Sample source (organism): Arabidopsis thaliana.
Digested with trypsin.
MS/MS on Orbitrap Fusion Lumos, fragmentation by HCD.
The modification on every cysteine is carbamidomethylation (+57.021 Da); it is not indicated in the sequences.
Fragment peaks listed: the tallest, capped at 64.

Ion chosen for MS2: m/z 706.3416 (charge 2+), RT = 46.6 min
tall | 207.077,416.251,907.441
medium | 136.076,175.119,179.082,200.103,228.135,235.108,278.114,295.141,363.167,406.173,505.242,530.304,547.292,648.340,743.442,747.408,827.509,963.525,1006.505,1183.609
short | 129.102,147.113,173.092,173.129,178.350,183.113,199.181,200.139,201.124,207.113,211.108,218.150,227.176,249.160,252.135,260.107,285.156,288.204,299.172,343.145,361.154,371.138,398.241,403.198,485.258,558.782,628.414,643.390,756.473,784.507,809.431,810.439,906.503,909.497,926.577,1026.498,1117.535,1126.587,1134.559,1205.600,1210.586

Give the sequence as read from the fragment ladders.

The precursor ion (m/z 706.3416, charge 2+) has a neutral mass of 1410.669 Da.

y series (read from the C-terminus; start 19.018, water plus a proton):
y1 147.113: +128.095 = K
y2 218.150: +71.037 = A
y4 416.251: +198.101 = a gap, perhaps P + T
y5 547.292: +131.041 = M
y6 648.340: +101.048 = T
y7 747.408: +99.068 = V
y8 907.441: +160.033 = C(+57.02)
y9 1006.505: +99.064 = V
y10 1134.559: +128.054 = Q
y11 1205.600: +71.041 = A
Last y -> MH+ (whole peptide): 206.08 = Y with the terminal +43.01

Start at 1.007 (a proton) and follow the b series from the N-terminus:
b1 207.077: +206.070 = Y with the terminal +43.01
b2 278.114: +71.037 = A
b3 406.173: +128.059 = Q
b4 505.242: +99.069 = V

From these steps alone: [Carbamyl]-YAQVCVTM<198.101>AK.

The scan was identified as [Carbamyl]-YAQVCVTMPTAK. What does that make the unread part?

Gap 198.101 -> PT (198.100)
Whole peptide: calculated 1410.664 Da, measured 1410.669.

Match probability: 90%
Fragment ions: 416.251: y4 | 907.441: y8 | 207.077: b1 | 1006.505: y9 | 648.340: y6 | 136.076: Y immonium | 278.114: b2 | 179.082: a1 | 406.173: b3 | 747.408: y7 | 547.292: y5 | 200.103: internal AQ | 505.242: b4 | 228.135: internal QV | 1134.559: y10 | 558.782: y10-H2O++ | 398.241: y4-H2O | 200.139: y2-H2O | 1117.535: y10-NH3 | 1205.600: y11 | 129.102: y1-H2O | 147.113: y1 | 218.150: y2 | 260.107: b2-H2O | 361.154: internal CVT | 343.145: internal CVT-H2O | 201.124: y2-NH3 | 299.172: internal AQV | 173.092: internal TA